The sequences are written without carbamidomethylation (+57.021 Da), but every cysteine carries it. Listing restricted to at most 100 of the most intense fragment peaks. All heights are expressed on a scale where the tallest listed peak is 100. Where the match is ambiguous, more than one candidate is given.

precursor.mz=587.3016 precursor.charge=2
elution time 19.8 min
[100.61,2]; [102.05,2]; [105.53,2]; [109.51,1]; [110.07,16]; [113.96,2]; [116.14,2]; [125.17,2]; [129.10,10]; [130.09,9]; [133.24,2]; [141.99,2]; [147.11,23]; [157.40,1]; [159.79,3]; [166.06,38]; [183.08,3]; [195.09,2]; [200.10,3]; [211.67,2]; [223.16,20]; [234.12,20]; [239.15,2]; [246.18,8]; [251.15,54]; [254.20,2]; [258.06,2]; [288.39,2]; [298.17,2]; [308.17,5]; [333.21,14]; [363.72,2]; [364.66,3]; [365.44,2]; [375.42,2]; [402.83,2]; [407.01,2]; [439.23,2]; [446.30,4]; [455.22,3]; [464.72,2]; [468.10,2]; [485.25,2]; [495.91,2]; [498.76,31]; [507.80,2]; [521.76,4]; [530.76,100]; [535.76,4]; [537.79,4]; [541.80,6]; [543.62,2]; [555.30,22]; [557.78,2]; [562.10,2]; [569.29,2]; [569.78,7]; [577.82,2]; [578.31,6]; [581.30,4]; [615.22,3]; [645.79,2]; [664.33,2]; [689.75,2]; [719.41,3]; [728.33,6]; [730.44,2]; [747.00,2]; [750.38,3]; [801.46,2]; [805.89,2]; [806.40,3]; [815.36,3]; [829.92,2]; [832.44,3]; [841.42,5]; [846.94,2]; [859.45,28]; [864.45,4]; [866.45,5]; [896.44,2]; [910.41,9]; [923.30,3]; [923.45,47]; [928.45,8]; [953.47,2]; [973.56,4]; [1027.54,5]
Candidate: IHGM[Oxidation]DASISVK
Reliability: near certain
Close rivals: n/a
Mods: oxidation on M4 | Monoisotopic mass: 1172.5860 Da | Error: +2.3 ppm | Explained intensity: 62% | Bonds covered: 7 of 10 | Organism: Homo sapiens
Fragment annotation:
530.76: y10 2+
251.15: b2
923.45: y9
498.76: y10-CH4SO 2+
859.45: y9-CH4SO
147.11: y1
555.30: prec-CH4SO 2+
223.16: a2
110.07: imm(H)
333.21: y3
129.10: y1-H2O
910.41: b9-H2O
130.09: y1-NH3
246.18: y2
308.17: b3
446.30: y4
364.66: b7 2+
464.72: b9 2+
195.09: int(HG)

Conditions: Species sampled: Homo sapiens. Digestion was done with trypsin. Frag. method: HCD.